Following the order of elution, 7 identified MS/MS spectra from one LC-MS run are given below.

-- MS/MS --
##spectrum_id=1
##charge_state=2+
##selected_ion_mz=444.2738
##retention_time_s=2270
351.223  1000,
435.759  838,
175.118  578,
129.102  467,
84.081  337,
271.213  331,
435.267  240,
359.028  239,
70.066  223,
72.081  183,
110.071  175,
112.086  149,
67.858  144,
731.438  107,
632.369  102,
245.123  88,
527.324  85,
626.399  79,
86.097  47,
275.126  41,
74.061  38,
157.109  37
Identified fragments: 72.081 = Imm-V, 74.061 = Imm-T, 86.097 = Imm-L/I, 112.086 = Imm-R-NH3, 157.109 = y1-H2O, 175.118 = y1, 245.123 = y2-NH3, 435.267 = p-H2O++, 435.759 = p-NH3++, 527.324 = b5, 626.399 = b6, 632.369 = y6, 731.438 = y7
Suggested sequence: RVTGIVSR
Assignment confidence: 99%
Theoretical neutral mass: 886.5348 Da; Intensity explained: 47%

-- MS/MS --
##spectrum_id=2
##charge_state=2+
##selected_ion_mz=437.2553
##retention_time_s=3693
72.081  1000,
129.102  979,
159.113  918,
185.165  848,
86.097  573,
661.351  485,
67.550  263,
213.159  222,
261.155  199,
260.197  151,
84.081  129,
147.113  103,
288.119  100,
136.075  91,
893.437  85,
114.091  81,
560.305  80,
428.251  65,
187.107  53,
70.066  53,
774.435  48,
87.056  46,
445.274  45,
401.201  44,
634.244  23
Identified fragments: 72.081 = Imm-V, 84.081 = Imm-K-NH3, 86.097 = Imm-L/I, 87.056 = Imm-N, 129.102 = y1-H2O, 147.113 = y1, 185.165 = a2, 213.159 = b2, 261.155 = y2, 288.119 = internal TDA, 401.201 = internal LTDA, 428.251 = p-H2O++, 445.274 = y4, 560.305 = y5, 661.351 = y6, 774.435 = y7
Suggested sequence: VLTDAINK
Assignment confidence: 99%
Theoretical neutral mass: 872.4967 Da; Intensity explained: 74%

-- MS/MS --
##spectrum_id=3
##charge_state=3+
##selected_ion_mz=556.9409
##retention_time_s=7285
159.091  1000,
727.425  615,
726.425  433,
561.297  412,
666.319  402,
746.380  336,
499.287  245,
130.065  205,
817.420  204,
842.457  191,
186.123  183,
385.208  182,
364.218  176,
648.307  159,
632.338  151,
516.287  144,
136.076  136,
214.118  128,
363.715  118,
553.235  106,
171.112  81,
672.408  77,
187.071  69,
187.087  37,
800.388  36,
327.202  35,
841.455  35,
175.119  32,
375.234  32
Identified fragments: 159.091 = Imm-W, 175.119 = y1, 187.071 = internal GE, 375.234 = y3, 553.235 = b6, 561.297 = y5, 632.338 = y6, 648.307 = b7-H2O, 666.319 = b7, 746.380 = y7, 800.388 = y8-NH3, 817.420 = y8
Suggested sequence: HAEAGSLWANAGEISR
Assignment confidence: 99%
Theoretical neutral mass: 1667.8016 Da; Intensity explained: 49%
Probably mixed in: LGVDPLGGAGVR (2+, m/z 555.82): 171.112 = b2, 385.208 = b4, 516.287 = y6, 726.425 = y8, 841.455 = y9

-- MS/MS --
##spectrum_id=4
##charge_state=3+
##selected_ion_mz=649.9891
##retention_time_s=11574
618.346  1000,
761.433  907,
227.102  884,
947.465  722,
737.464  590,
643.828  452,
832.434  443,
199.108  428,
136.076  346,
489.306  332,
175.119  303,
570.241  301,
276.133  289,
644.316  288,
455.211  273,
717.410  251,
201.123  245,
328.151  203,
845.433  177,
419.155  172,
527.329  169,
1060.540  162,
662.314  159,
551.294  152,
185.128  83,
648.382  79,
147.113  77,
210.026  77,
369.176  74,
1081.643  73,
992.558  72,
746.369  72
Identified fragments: 147.113 = y1, 455.211 = internal PELD, 489.306 = y4, 570.241 = internal PELDD, 618.346 = y5, 643.828 = y11++, 644.316 = p-NH3+++, 662.314 = b6, 717.410 = y6, 832.434 = y7, 947.465 = y8, 1060.540 = y9
Suggested sequence: ADFQSLPELDDVETQLK
Assignment confidence: 99%
Theoretical neutral mass: 1946.9473 Da; Intensity explained: 45%

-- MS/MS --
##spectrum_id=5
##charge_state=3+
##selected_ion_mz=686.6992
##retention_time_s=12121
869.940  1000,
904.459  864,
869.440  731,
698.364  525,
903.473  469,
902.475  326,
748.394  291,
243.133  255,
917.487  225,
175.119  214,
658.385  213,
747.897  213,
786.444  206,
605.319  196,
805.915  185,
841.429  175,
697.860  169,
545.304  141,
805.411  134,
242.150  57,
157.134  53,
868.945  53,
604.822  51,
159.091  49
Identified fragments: 157.134 = a2, 175.119 = y1, 242.150 = b3, 545.304 = y4, 658.385 = y5, 786.444 = y6, 917.487 = y7
Suggested sequence: AIGILGTGMQAQMQLEQLR
Assignment confidence: 90%
Theoretical neutral mass: 2057.0762 Da; Intensity explained: 16%

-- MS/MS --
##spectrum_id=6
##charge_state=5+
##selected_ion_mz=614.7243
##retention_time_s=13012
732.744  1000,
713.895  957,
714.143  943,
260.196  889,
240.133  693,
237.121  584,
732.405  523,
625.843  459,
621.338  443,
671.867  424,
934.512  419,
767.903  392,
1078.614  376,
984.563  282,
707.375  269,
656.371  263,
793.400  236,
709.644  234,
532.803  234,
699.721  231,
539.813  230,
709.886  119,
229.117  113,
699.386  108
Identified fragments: 260.196 = y2, 532.803 = b10++, 539.813 = y9++, 621.338 = y10++, 625.843 = b11++, 671.867 = y11++, 707.375 = b12++, 793.400 = y14++, 1078.614 = y9
Suggested sequence: LGIVKEHTSVWYADGATYADYLLKDLK
Assignment confidence: 90%
Theoretical neutral mass: 3068.5859 Da; Intensity explained: 34%

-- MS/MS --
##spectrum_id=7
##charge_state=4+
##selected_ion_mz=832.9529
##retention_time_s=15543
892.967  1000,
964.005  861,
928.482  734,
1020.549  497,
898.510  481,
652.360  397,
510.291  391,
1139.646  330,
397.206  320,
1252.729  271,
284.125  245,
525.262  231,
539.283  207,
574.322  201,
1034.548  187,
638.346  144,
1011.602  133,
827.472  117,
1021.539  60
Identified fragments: 284.125 = internal PAD, 397.206 = internal PADL, 510.291 = internal PADLL, 525.262 = internal PAVEQ, 539.283 = b6, 638.346 = internal PAVEQL, 652.360 = b7, 827.472 = y8, 892.967 = y17++, 898.510 = y9, 928.482 = y18++, 964.005 = y19++, 1011.602 = y10, 1020.549 = y20++, 1139.646 = y11, 1252.729 = y12
Suggested sequence: AAPADLLPAVEQLLAAGC(+57.02)DSIIQIAAGDKLAPR
Assignment confidence: 90%
Theoretical neutral mass: 3327.7861 Da; Intensity explained: 93%

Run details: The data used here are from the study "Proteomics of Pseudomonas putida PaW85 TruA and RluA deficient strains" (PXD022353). The analysed material came from Pseudomonas putida KT2440. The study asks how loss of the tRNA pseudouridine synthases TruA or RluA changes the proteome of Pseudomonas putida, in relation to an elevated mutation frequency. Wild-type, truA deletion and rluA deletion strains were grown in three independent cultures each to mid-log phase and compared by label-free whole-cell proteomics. Experimental condition: strain: PaW85 (KT2440 isogenic); material: whole cells; genotype: wild type; medium: M9 glucose + casamino acids; time: mid-log phase. The sample was digested using trypsin. The spectra were recorded on LTQ Orbitrap XL.